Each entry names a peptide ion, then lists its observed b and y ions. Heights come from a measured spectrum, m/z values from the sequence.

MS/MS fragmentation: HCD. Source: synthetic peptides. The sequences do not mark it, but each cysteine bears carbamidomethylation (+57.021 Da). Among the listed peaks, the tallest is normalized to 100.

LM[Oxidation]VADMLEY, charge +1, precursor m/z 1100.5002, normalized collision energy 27
261.1267, 66 <b2>
360.1952, 58 <b3>
431.2323, 26 <b4>
546.2592, 71 <b5>
677.2997, 100 <b6>
790.3838, 63 <b7>
919.4263, 39 <b8>

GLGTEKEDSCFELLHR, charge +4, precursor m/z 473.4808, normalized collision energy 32
156.5926, 9 <y2++>
171.1128, 39 <b2>
175.1190, 65 <y1>
213.1346, 9 <y3++>
228.1343, 5 <b3>
269.6766, 11 <y4++>
312.1779, 85 <y2>
334.1979, 4 <y5++>
407.7321, 12 <y6++>
425.2619, 100 <y3>
459.2142, 2 <b9++>
478.5663, 2 <y11+++>
487.7475, 6 <y7++>
521.5804, 2 <y12+++>
531.2635, 7 <y8++>
538.3460, 99 <y4>
555.2630, 4 <y13+++>
574.2701, 20 <y14+++>
588.7770, 3 <y9++>
653.2982, 9 <y10++>
667.3886, 87 <y5>
717.3457, 13 <y11++>
781.8670, 7 <y12++>
814.4570, 44 <y6>
974.4877, 4 <y7>
1061.5197, 2 <y8>
1176.5466, 2 <y9>
1305.5892, 2 <y10>

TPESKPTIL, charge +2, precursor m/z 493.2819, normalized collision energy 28
132.1019, 12 <y1>
199.1077, 15 <b2>
245.1860, 5 <y2>
320.6687, 1 <b6++>
328.1503, 4 <b3>
371.1925, 2 <b7++>
415.1823, 2 <b4>
427.7346, 9 <b8++>
442.7580, 100 <y8++>
543.2773, 4 <b5>
571.3813, 3 <y5>
640.3301, 1 <b6>
658.4134, 13 <y6>
741.3777, 7 <b7>
787.4560, 19 <y7>
854.4618, 10 <b8>
884.5088, 7 <y8>

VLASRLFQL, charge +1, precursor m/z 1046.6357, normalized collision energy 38
213.1598, 100 <b2>
284.1969, 47 <b3>
527.3300, 64 <b5>
787.4825, 27 <b7>
915.5411, 29 <b8>

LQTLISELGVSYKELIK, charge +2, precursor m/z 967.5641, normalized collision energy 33
147.1128, 17 <y1>
242.1499, 100 <b2>
260.1969, 12 <y2>
343.1976, 99 <b3>
373.2809, 7 <y3>
456.2816, 31 <b4>
502.3235, 17 <y4>
569.3657, 8 <b5>
575.3475, 3 <y10++>
630.4185, 21 <y5>
656.3978, 2 <b6>
683.3848, 7 <y12++>
739.9269, 3 <y13++>
785.4404, 6 <b7>
793.4818, 15 <y6>
796.4689, 3 <y14++>
846.9927, 4 <y15++>
880.5139, 39 <y7>
979.5823, 12 <y8>
1036.6038, 60 <y9>
1149.6877, 33 <y10>
1278.7303, 19 <y11>
1365.7625, 94 <y12>
1478.8464, 39 <y13>
1561.8472, 4 <b14>
1591.9305, 13 <y14>
1674.9313, 6 <b15>
1692.9783, 19 <y15>

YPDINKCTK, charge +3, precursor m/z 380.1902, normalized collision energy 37
147.1128, 31 <y1>
248.1605, 28 <y2>
261.1234, 3 <b2>
325.6682, 6 <y5++>
376.1503, 8 <b3>
382.2102, 6 <y6++>
408.1911, 100 <y3>
439.7237, 7 <y7++>
488.2500, 5 <y8++>
536.2861, 35 <y4>
650.3290, 47 <y5>
763.4131, 19 <y6>
878.4400, 25 <y7>